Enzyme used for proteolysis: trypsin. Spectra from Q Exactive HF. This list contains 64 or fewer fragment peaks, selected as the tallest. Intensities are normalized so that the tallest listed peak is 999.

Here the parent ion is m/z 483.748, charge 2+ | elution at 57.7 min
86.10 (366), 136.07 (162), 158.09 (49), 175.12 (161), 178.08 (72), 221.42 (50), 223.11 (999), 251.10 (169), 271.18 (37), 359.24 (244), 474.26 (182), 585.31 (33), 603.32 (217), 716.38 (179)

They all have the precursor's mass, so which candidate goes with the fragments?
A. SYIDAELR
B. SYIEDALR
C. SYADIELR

Best fit: B
Ion types: b and y; matched: 4 for A, 6 for B and 3 for C.

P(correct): 99%
Fragment annotation:
* 175.12 = y1
* 359.24 = y3
* 474.26 = y4
* 603.32 = y5
* 716.38 = y6
* 251.10 = b2
* 158.09 = y1-NH3
* 271.18 = y2-NH3
* 585.31 = y5-H2O
* 223.11 = a2
* 86.10 = immonium L/I
* 136.07 = immonium Y